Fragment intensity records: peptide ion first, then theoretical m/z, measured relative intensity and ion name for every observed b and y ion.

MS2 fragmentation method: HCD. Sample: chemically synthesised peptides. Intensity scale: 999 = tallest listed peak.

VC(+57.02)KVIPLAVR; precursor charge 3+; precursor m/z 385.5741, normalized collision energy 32
175.119 320 y1
260.106 210 b2
274.187 100 y2
278.184 210 y5^2
345.224 659 y3
388.201 260 b3
448.308 10 y8^2
458.309 569 y4
487.270 240 b4
555.361 999 y5
600.354 50 b5
668.445 110 y6
697.407 10 b6
767.514 120 y7

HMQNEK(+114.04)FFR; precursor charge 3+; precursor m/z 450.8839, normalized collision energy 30
175.119 230 y1
235.132 20 y3^2
269.107 250 b2
322.187 300 y2
356.200 20 y4^2
397.165 90 b3
441.698 20 b6^2
469.256 999 y3
511.208 190 b4
640.251 190 b5
711.394 190 y4
840.436 40 y5

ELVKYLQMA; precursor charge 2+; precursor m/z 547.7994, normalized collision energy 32
221.095 999 y2
243.134 377 b2
342.202 67 b3
349.154 200 y3
437.755 44 b7^2
470.297 44 b4
633.361 133 b5
746.445 178 b6
753.396 178 y6
852.465 200 y7
874.503 333 b7

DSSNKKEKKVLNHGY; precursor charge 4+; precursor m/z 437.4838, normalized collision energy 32
182.081 470 y1
203.066 200 b2
239.103 470 y2
302.148 40 y5^2
351.682 30 y6^2
376.162 260 y3
382.216 40 b10^3
415.730 140 y7^2
448.598 40 y11^3
479.777 190 y8^2
486.612 140 y12^3
490.204 220 y4
503.611 100 b13^3
515.623 999 y13^3
522.618 110 b14^3
523.285 140 b9^2
544.298 80 y9^2
544.634 719 y14^3
572.820 20 b10^2
603.289 340 y5
608.346 140 y10^2
629.362 20 b11^2
672.393 130 y11^2
702.357 270 y6
729.415 60 y12^2
772.931 20 y13^2
830.452 90 y7
958.547 20 y8

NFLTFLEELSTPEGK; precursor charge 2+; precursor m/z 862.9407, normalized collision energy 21
147.113 120 y1
262.119 250 b2
375.203 430 b3
430.230 559 y4
476.250 190 b4
531.277 200 y5
618.309 190 y6
623.319 140 b5
731.393 140 y7
732.385 240 y13^2
736.403 340 b6
860.436 460 y8
865.445 210 b7
989.479 999 y9
1102.563 380 y10
1107.572 160 b9
1249.631 380 y11
1350.679 679 y12
1463.763 280 y13

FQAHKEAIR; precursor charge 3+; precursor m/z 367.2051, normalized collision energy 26
175.119 166 y1
276.134 151 b2
288.203 61 y2
308.692 151 y5^2
347.171 15 b3
359.240 333 y3
377.222 696 y6^2
412.741 999 y7^2
476.770 363 y8^2
484.230 30 b4
488.283 651 y4
616.378 787 y5
753.437 182 y6
824.474 15 y7

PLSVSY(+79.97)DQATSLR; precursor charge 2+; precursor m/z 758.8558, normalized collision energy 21
175.119 150 y1
211.144 380 b2
288.203 30 y2
298.176 410 b3
375.235 200 y3
397.245 380 b4
476.283 200 y4
484.277 110 b5
547.320 130 y5
560.737 100 y9^2
653.787 350 y11^2
675.378 210 y6
710.329 190 y12^2
727.306 50 b6
790.405 160 y7
842.333 200 b7
1033.435 230 y8
1041.429 60 b9
1120.467 999 y9
1142.477 110 b10
1219.535 320 y10
1306.568 849 y11
1342.593 90 b12

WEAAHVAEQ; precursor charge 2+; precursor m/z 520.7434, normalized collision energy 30
147.076 999 y1
276.119 70 y2
316.129 240 b2
347.156 40 y3
383.188 40 b7^2
387.166 30 b3
446.225 30 y4
447.709 40 b8^2
583.283 80 y5
595.262 110 b5
654.321 90 y6
694.331 130 b6
725.358 519 y7
765.368 140 b7
854.400 300 y8
894.410 150 b8

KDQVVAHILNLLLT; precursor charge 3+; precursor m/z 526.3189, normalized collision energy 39
120.066 549 y1
233.150 230 y2
244.129 80 b2
372.188 40 b3
389.714 999 b7^2
446.256 559 b8^2
471.256 50 b4
502.798 340 b9^2
559.819 959 b10^2
570.325 60 b5
616.362 250 b11^2
641.362 200 b6
778.421 300 b7
891.505 100 b8
1004.589 40 b9
1118.632 40 b10
1231.716 10 b11

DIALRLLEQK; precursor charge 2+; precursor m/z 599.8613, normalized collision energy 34
147.113 430 y1
229.118 380 b2
275.171 300 y2
300.155 220 b3
341.716 20 b6^2
404.214 90 y3
413.239 20 b4
450.287 30 y7^2
462.779 10 b8^2
485.806 200 y8^2
517.298 70 y4
542.348 330 y9^2
569.341 200 b5
630.382 50 y5
682.425 130 b6
786.483 110 y6
795.509 350 b7
899.567 130 y7
924.551 999 b8
970.604 460 y8
1052.610 300 b9